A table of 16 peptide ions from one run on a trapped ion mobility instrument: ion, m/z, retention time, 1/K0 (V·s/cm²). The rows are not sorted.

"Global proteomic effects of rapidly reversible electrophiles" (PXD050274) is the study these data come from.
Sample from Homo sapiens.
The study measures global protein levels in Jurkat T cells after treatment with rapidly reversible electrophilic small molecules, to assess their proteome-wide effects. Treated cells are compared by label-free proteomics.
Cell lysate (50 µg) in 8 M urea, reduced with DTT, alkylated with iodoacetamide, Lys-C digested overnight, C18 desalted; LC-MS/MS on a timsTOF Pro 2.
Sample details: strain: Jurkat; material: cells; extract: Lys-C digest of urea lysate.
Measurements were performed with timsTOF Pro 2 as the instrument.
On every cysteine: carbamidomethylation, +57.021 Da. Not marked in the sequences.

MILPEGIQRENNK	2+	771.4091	26.9	1.032
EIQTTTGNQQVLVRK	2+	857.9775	21.3	1.071
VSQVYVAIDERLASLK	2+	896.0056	38.8	1.160
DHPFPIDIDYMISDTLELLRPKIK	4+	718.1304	56.3	0.912
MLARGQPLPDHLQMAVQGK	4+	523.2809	28.5	0.884
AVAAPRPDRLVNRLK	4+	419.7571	24.0	0.712
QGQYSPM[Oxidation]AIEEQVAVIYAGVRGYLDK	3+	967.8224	52.8	1.148
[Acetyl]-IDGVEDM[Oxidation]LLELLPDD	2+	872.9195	33.3	1.101
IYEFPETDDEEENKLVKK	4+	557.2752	28.0	0.782
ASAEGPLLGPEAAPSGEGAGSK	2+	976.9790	28.1	1.082
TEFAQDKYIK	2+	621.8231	22.6	0.933
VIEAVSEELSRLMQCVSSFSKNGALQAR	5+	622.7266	41.1	0.862
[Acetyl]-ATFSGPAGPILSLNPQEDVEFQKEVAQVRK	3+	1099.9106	44.0	1.002
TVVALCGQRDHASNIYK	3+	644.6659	22.6	0.876
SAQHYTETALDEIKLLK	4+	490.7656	34.8	0.787
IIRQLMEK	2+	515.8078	21.8	0.854